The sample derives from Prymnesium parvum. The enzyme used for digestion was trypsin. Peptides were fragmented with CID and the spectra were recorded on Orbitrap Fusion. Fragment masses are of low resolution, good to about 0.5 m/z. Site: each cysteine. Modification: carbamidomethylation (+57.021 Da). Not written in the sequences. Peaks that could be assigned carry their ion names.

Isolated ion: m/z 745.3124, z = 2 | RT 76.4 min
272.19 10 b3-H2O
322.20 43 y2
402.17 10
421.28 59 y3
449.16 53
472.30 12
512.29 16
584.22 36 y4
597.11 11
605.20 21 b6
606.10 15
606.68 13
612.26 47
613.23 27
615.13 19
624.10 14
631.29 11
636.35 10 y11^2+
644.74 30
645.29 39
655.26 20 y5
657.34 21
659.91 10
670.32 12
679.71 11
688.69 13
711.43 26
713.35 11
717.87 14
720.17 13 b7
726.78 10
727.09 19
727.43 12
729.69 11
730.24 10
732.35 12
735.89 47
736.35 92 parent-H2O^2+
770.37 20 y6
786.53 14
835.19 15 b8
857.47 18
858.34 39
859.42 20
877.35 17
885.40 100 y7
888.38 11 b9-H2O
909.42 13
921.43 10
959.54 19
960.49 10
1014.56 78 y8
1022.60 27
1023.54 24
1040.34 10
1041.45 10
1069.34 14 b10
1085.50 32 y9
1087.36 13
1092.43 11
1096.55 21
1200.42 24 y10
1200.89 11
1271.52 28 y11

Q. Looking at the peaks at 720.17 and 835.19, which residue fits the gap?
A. Here the gap is 115.02, a match for aspartate (D) with its residue mass of 115.03.

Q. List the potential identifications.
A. {"MSADAEDDAYVFR": "99%"}

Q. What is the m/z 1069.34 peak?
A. m/z 1069.34, ion b10, the first 10 residues (MSADAEDDAY), charge 1+.

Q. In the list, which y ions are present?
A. y2, y3, y4, y5, y6, y7, y8, y9, y10 and y11.

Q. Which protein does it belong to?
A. Uncharacterized protein (AB1Y20_000377, A0AB34K664), residues 108 to 120.

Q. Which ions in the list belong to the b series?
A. b6, b7, b8 and b10.